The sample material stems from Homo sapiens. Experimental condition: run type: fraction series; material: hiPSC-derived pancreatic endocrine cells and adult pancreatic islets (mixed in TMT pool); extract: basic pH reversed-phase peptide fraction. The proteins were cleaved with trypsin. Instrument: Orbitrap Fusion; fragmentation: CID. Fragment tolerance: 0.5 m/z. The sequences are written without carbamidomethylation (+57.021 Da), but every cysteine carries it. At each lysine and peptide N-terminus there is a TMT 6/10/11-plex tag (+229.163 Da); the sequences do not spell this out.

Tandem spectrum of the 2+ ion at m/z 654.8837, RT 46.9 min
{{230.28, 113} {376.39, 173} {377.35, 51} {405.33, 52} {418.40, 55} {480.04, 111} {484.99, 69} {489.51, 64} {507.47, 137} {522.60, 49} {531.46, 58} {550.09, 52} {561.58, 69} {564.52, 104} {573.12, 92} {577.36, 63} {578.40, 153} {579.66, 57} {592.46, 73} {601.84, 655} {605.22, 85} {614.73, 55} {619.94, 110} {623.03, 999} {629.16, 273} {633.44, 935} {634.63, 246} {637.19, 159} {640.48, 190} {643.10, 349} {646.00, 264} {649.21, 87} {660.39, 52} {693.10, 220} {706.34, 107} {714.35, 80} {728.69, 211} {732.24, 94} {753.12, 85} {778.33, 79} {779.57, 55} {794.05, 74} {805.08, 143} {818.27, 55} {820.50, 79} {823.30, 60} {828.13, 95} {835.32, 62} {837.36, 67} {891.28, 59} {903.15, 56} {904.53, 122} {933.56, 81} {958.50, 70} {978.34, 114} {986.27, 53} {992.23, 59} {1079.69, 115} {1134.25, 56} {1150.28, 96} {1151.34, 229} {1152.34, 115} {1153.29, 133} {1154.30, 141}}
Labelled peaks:
376.39 y1 +K
489.51 y2 +L
649.21 y3 +C
778.33 y4 +E
978.34 y6 +SL
418.40 b2 +TS
531.46 b3 +L
660.39 b4 +E
820.50 b5 +C
933.56 b6 +L
646.00 precursor-H2O++
377.35 y1 isotope
Possible identities:
  TSLECLK	high, 90%
PTMs: only the fixed ones; Precursor error: +0.3 ppm; Share of listed intensity explained: 13%; Cleavages seen: 6 of 6; Source protein: F-box/WD repeat-containing protein 11 (FBXW11, Q9UKB1); Residues: 268-274; Observed mass: 1307.753 Da